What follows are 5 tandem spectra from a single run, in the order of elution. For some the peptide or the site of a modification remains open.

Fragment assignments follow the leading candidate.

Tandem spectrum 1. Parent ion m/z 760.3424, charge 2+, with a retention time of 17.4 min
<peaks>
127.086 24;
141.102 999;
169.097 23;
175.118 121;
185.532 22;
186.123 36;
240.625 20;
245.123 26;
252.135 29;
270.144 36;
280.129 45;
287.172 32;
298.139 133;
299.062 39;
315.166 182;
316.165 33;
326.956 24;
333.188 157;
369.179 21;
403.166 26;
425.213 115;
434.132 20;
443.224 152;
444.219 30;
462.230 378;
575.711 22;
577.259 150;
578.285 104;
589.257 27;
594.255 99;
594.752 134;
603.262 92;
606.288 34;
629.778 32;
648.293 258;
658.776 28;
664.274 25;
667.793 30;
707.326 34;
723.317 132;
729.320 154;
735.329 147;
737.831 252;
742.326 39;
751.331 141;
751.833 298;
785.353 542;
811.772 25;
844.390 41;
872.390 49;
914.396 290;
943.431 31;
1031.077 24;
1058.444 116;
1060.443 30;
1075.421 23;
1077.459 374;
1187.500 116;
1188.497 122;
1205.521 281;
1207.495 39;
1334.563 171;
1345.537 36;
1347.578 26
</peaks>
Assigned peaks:
* 175.12 = y1+
* 333.19 = y3+
* 462.23 = y4+
* 577.26 = y5+
* 648.29 = y6+
* 785.35 = y7+
* 914.40 = y8+
* 1077.46 = y9+
* 1205.52 = y10+
* 603.26 = y10++
* 1334.56 = y11+
* 667.79 = y11++
* 186.12 = b1+
* 315.17 = b2+
* 443.22 = b3+
* 606.29 = b4+
* 735.33 = b5+
* 872.39 = b6+
* 943.43 = b7+
* 1058.44 = b8+
* 1187.50 = b9+
* 594.26 = b9++
* 629.78 = b10++
* 245.12 = y2-NH3+
* 316.17 = y3-NH3+
* 444.22 = y4-H2O+
* 1060.44 = y9-NH3+
* 1188.50 = y10-NH3+
* 594.75 = y10-NH3++
* 658.78 = y11-H2O++
* 298.14 = b2-NH3+
* 425.21 = b3-H2O+
* 589.26 = b4-NH3+
* 664.27 = b11-H2O++
* 287.17 = a2+
* 844.39 = a6+
* 751.33 = p-H2O++
* 751.83 = p-NH3++
Best match: [Carbamidomethyl]-KEQYEHADEASR, probability 0.90
Precursor mass error: +0.2 ppm
Backbone bonds with an ion: 11 of 11
Taxon: Homo sapiens
Order not shown by the fragments: none

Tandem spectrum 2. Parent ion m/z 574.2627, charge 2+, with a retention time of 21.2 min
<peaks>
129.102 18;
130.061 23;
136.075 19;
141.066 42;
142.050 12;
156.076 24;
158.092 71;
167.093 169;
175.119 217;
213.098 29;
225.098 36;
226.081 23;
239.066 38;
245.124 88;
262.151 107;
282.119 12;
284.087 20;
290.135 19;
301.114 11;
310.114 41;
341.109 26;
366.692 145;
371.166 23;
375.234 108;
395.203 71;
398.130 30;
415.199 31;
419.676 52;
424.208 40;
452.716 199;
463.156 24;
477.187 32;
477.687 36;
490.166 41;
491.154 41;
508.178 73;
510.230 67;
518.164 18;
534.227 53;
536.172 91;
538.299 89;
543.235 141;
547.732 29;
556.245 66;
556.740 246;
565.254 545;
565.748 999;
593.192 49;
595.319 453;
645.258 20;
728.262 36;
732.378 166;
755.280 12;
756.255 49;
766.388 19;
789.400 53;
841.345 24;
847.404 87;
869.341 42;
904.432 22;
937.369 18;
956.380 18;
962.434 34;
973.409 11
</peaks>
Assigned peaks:
* 175.12 = y1+
* 262.15 = y2+
* 375.23 = y3+
* 538.30 = y4+
* 595.32 = y5+
* 732.38 = y6+
* 366.69 = y6++
* 847.40 = y7+
* 424.21 = y7++
* 510.23 = y8++
* 301.11 = b2+
* 973.41 = b8+
* 158.09 = y1-NH3+
* 245.12 = y2-NH3+
* 415.20 = y7-H2O++
* 284.09 = b2-NH3+
* 398.13 = b3-H2O+
* 536.17 = b4-NH3+
* 593.19 = b5-NH3+
* 755.28 = b6-H2O+
* 756.26 = b6-NH3+
* 869.34 = b7-NH3+
* 956.38 = b8-NH3+
* 565.25 = p-H2O++
* 565.75 = p-NH3++
* 310.11 = internal DHG
* 136.08 = imm. Y
Best match: QD[Carbamidomethyl]DHGYISR, probability 0.55; else [Carbamidomethyl]-QDDHGYISR, probability 0.15
The peaks do not settle the modification site.

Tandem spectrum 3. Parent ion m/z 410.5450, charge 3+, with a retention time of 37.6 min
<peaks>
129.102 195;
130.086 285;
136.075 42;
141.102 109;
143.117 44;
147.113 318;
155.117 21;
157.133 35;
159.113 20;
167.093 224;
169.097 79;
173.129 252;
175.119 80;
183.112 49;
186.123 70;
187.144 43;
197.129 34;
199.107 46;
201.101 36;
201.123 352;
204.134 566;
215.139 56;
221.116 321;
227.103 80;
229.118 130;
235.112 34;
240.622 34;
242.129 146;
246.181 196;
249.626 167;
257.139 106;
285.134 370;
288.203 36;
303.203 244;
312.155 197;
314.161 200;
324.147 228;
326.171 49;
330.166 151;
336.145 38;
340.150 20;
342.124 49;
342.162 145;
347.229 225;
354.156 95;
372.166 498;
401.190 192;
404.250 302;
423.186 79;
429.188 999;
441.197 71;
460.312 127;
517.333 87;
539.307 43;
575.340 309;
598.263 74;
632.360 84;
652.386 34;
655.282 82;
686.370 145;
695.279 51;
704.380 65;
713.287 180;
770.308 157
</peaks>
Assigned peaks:
* 147.11 = y1+
* 246.18 = y2+
* 347.23 = y3+
* 460.31 = y4+
* 575.34 = y5+
* 704.38 = y6+
* 429.19 = b3+
* 655.28 = b5+
* 770.31 = b6+
* 129.10 = y1-H2O+
* 130.09 = y1-NH3+
* 686.37 = y6-H2O+
* 324.15 = b2-H2O+
* 167.09 = a1+
* 314.16 = a2+
* 401.19 = a3+
* 312.16 = internal DLT-H2O
* 330.17 = internal DLT
Best match: [Carbamidomethyl]-HFSPEDLTVK, probability 0.40; else H[Carbamidomethyl]FSPEDLTVK, probability 0.10; else HFSPE[Carbamidomethyl]DLTVK, probability 0.05
The peaks do not settle the modification site.

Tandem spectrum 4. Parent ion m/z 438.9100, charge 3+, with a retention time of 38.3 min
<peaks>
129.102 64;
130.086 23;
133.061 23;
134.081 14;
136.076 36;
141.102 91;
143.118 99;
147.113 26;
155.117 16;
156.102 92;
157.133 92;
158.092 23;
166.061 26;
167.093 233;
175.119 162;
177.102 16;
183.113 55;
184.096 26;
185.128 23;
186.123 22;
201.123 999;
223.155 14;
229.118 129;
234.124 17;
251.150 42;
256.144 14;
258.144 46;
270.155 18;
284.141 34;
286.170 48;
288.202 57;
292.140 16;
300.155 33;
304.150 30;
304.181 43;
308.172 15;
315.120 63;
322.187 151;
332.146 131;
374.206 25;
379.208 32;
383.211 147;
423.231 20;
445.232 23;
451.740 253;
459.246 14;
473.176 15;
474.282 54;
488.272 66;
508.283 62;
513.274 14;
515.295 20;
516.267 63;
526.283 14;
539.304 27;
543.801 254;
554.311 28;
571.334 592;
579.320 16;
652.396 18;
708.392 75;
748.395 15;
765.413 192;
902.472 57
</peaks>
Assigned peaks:
* 175.12 = y1+
* 288.20 = y2+
* 474.28 = y3+
* 571.33 = y4+
* 286.17 = y4++
* 765.41 = y5+
* 383.21 = y5++
* 902.47 = y6+
* 451.74 = y6++
* 508.28 = y7++
* 543.80 = y8++
* 229.12 = b2+
* 300.16 = b3+
* 158.09 = y1-NH3+
* 554.31 = y4-NH3+
* 748.40 = y5-NH3+
* 201.12 = a2+
* 157.13 = internal IA-CO
* 185.13 = internal IA
* 223.16 = internal IH-CO
* 251.15 = internal IH
* 256.14 = internal PW-CO
* 284.14 = internal PW
* 292.14 = internal H[Carbamidomethyl]P
* 304.15 = internal HH[Carbamidomethyl]-CO
* 322.19 = internal AIH
* 332.15 = internal HH[Carbamidomethyl]
* 445.23 = internal IHH[Carbamidomethyl]
* 516.27 = internal AIHH[Carbamidomethyl]
Best match: DIAIHH[Carbamidomethyl]PWIR, probability 0.75

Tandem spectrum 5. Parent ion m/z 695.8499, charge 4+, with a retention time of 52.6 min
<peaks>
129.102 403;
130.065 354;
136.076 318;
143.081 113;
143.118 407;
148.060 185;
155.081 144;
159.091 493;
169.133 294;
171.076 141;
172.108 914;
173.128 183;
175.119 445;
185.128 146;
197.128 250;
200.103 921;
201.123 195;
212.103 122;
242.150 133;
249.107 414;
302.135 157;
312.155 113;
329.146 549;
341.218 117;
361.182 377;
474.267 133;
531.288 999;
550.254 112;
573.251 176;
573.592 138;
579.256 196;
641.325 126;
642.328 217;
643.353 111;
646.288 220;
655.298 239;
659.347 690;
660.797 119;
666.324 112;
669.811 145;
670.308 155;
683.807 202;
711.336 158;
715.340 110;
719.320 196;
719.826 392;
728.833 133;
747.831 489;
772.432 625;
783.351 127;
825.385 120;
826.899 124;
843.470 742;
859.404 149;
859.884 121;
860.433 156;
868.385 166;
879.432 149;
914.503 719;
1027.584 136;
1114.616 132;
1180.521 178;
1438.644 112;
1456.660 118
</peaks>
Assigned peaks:
* 175.12 = y1+
* 361.18 = y3+
* 474.27 = y4+
* 531.29 = y5+
* 659.35 = y6+
* 772.43 = y7+
* 843.47 = y8+
* 914.50 = y9+
* 1027.58 = y10+
* 1114.62 = y11+
* 200.10 = b2+
* 329.15 = b3+
* 711.34 = b6+
* 879.43 = b8+
* 1180.52 = b11+
* 683.81 = b12++
* 719.32 = b13++
* 747.83 = b14++
* 783.35 = b15++
* 642.33 = y6-NH3+
* 868.39 = b17-H2O++
* 172.11 = a2+
* 143.08 = internal AA
* 173.13 = internal SL-CO
* 185.13 = internal LA
* 201.12 = internal SL
* 242.15 = internal LQ
* 666.32 = internal PERPAD
* 159.09 = imm. W
Best match: [Carbamidomethyl]-AAEPERPADEGWAGATSLAALQGLGER, probability 0.70

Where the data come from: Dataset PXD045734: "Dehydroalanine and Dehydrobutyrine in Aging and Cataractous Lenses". Sample from Homo sapiens. Recorded for this sample: material: lens fiber cells; extract: urea-insoluble fraction; lens region: cortex. Proteins were proteolysed with trypsin. The fragmentation method was HCD, and the measurements were made on Q Exactive.